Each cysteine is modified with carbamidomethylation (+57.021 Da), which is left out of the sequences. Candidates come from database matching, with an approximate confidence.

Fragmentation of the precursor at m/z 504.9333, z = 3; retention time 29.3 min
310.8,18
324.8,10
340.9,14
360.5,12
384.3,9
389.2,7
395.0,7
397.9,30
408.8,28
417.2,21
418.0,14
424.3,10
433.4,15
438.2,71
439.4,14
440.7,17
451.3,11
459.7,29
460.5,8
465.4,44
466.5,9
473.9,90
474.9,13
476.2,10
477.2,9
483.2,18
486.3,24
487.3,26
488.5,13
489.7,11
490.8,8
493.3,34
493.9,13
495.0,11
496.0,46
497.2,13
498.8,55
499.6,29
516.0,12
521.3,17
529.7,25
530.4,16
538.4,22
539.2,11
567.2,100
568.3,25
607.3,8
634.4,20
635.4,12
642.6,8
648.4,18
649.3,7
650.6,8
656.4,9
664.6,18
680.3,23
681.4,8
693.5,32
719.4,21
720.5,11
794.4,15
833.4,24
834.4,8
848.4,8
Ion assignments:
- 438.2: y4
- 567.2: y5 +E
- 680.3: y6 +L
- 794.4: y7 +N
- 397.9: y7²⁺
- 433.4: y8²⁺ +A
- 489.7: y9²⁺ +L
- 648.4: b6
- 324.8: b6²⁺
- 719.4: b7 +A
- 360.5: b7²⁺
- 833.4: b8 +N
- 417.2: b8²⁺
- 473.9: b9²⁺ +L
- 538.4: b10²⁺ +E
- 439.4: y4 13C
- 568.3: y5 13C
- 649.3: b6 13C
- 681.4: y6 13C
- 720.5: b7 13C
- 834.4: b8 13C
Top candidate: LVHNALANLESM[Oxidation]GK (0.99)
Elemental formula: C64H109N19O21S; Mass error: +1.0 ppm; Matched intensity: 42%; Observed mass: 1511.778 Da; Order taken from the database: L1-A5, S11-K14

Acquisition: The sample: run type: standard; material: synthetic tryptic peptide pool. How were the spectra acquired? On Orbitrap Fusion ETD, using CID. Fragments were measured at unit resolution, so match them within 0.5 m/z. These are synthetic peptides, not a digest.